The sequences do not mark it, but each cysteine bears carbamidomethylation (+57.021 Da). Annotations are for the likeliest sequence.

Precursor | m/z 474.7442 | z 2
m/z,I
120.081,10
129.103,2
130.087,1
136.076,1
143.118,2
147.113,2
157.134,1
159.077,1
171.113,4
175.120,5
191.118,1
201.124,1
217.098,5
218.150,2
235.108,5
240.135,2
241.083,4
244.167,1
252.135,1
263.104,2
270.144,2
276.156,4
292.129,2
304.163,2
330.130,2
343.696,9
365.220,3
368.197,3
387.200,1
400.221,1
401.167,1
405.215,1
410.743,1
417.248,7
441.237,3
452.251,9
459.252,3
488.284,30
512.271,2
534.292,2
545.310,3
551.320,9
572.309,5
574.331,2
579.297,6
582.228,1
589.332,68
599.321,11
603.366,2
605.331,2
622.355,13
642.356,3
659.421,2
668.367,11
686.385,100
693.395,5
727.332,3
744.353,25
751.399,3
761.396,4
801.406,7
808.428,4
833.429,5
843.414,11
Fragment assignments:
* 175.120 = y1
* 304.163 = y2
* 417.248 = y3
* 488.284 = y4
* 589.332 = y5
* 686.385 = y6
* 343.696 = y6 2+
* 801.406 = y7
* 263.104 = b2
* 400.221 = y3-NH3
* 572.309 = y5-NH3
* 235.108 = a2
* 252.135 = internal-PTA-H2O
* 270.144 = internal-PTA
* 512.271 = internal-PTALE
* 120.081 = imm F
Candidate sequences:
#1 FDPTALER, 99%
PTMs: none | Monoisotopic mass: 947.4712 Da | Matched intensity: 57% | Backbone bonds with an ion: 7 of 7 | From protein: ATPase, AAA family domain-containing protein (BN1205_062690, B6KM09) | Position in protein: 36-43 | Taxon: Toxoplasma gondii | Measured neutral mass: 947.474 Da

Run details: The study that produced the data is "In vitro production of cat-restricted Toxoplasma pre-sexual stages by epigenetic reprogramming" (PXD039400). The study's record names Homo sapiens and Toxoplasma gondii RH. Sample conditions: strain: RH AP2XII-1 mAID / AP2XI-2 mAID; material: infected human foreskin fibroblast cells; genotype: AP2XII-1 and AP2XI-2 conditional double knockdown (auxin-inducible degron); treatment: indole-3-acetic acid (AP2 depletion); time: 48 h; medium: DMEM with 10% fetal bovine serum. Proteolytic enzyme: trypsin. Mass spectrometer: Q Exactive HF.